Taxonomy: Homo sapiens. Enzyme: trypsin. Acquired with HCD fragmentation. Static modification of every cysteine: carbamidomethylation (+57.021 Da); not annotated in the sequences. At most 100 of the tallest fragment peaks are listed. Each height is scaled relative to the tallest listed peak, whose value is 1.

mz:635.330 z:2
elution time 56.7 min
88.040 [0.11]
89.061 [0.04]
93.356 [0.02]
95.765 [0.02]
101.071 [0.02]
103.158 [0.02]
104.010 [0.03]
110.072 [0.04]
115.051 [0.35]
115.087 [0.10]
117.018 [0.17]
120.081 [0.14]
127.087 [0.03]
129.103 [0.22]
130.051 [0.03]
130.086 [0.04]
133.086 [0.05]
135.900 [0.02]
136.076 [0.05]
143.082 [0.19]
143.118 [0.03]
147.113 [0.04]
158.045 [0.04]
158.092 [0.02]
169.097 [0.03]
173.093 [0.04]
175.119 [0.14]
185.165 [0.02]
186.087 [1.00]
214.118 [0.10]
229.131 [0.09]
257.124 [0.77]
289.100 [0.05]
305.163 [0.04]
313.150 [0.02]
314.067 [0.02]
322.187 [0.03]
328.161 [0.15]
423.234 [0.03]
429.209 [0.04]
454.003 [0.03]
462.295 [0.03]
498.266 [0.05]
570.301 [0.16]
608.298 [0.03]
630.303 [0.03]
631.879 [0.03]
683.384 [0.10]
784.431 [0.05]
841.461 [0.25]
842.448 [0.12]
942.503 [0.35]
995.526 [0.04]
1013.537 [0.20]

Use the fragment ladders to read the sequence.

Precursor (2+) at m/z 635.330: neutral mass 1268.645 Da.

y-ion series, C-terminus onward, starting at 19.018 (water plus a proton):
y1 175.119: +156.101 = R
y2 322.187: +147.068 = F
y3 423.234: +101.047 = T
y4 570.301: +147.067 = F
y5 683.384: +113.083 = L/I
y6 784.431: +101.047 = T
y7 841.461: +57.030 = G
y8 942.503: +101.042 = T
y9 1013.537: +71.034 = A
Last y ion to MH+: 256.12 = possibly Q + Q

Start at 1.007 (a proton) and follow the b series from the N-terminus:
b 115.051: +114.044 = possibly N, or G + G
b 186.087: +71.036 = A
b 257.124: +71.037 = A
b 328.161: +71.037 = A
b 429.209: +101.048 = T

Combined: [114.044 Da]AAATGTLFTFR. These steps give only the mass of each gap. Any L could be I.

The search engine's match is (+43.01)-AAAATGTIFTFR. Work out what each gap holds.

The gap of 114.044 is (+43.01)-A, calculated 114.043.
Whole peptide: calculated 1268.651 Da, measured 1268.645.

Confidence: probable, 90%
Peak assignments: 115.051 b1, 115.087 int. AA-CO, 120.081 Imm-F, 143.082 int. AA, 158.092 a2, 173.093 int. AT, 175.119 y1, 186.087 b2, 214.118 int. AAA, 229.131 a3, 257.124 b3, 305.163 y2-NH3, 322.187 y2, 328.161 b4, 423.234 y3, 429.209 b5, 498.266 y9-H2O^2+, 570.301 y4, 683.384 y5, 784.431 y6, 841.461 y7, 942.503 y8, 995.526 y9-H2O, 1013.537 y9